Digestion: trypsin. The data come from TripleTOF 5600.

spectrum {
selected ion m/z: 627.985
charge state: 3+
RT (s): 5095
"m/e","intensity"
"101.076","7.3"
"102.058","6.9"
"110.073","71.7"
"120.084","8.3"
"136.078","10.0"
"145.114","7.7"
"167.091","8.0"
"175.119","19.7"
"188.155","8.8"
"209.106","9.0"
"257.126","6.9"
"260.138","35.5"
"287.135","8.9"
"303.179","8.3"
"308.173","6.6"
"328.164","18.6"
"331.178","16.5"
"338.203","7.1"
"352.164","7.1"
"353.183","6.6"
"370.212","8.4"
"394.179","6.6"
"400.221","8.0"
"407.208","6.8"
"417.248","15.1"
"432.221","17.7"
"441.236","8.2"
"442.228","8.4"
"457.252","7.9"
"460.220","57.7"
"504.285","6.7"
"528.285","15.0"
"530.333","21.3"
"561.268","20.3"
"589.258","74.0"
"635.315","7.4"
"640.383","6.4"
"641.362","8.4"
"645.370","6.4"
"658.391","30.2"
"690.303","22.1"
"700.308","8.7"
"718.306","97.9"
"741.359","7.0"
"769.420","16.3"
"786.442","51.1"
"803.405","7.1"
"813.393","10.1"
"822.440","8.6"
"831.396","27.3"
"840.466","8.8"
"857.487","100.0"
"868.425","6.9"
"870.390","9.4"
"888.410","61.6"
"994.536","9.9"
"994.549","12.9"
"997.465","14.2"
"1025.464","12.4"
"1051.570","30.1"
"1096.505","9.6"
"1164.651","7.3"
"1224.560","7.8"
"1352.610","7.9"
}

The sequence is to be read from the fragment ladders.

Precursor neutral mass is 1880.933 Da (m/z 627.985, charge state 3+).

Beginning at water plus a proton (19.018), read the y ions from the C-terminus:
y1 175.119: +156.101 = R
y3 417.248: +242.129 = possibly E + L/I
y4 530.333: +113.085 = L/I
y5 658.391: +128.058 = Q
y6 786.442: +128.051 = Q
y7 857.487: +71.045 = A
y8 994.549: +137.062 = H
y9 1051.570: +57.021 = G
y10 1164.651: +113.081 = L/I
Gap from the last y ion to MH+: 717.29 = a stretch of undetermined residues

b ions read from the N-terminal end; the starting point is a proton (1.007):
b1 260.138: +259.131 = D with the terminal +144.10
b2 331.178: +71.040 = A
b3 460.220: +129.042 = E
b4 589.258: +129.038 = E
b5 718.306: +129.048 = E
b6 831.396: +113.090 = L/I
b7 888.410: +57.014 = G
b8 1025.464: +137.054 = H
b9 1096.505: +71.041 = A
b10 1224.560: +128.055 = Q
b11 1352.610: +128.050 = Q

The steps fix [+144.1021]-DAEEELGHAQQL<242.129>R, where a mass stands for residues that they leave open. I and L are not distinguished.

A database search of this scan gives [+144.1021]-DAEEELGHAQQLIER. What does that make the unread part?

IE weighs 242.127, for the gap of 242.129.
Peptide mass: 1880.935 Da (calculated).

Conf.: 0.99
Assigned peaks:
y1: 175.119
y3: 417.248
y4: 530.333
y5: 658.391
y6: 786.442
y7: 857.487
y8: 994.549
y9: 1051.570
y10: 1164.651
b1: 260.138
b2: 331.178
b3: 460.220
b4: 589.258
b5: 718.306
b6: 831.396
b7: 888.410
b8: 1025.464
b9: 1096.505
b10: 1224.560
b11: 1352.610
y2-NH3: 287.135
y3-NH3: 400.221
y5-H2O: 640.383
y5-NH3: 641.362
y6-NH3: 769.420
y7-NH3: 840.466
y14-NH3(2+): 803.405
b7-H2O: 870.390
a2: 303.179
a3: 432.221
a4: 561.268
int(HA): 209.106
int(QQ): 257.126
int(LGH): 308.173
int(AQQ): 328.164
int(QQL): 370.212
Imm-H: 110.073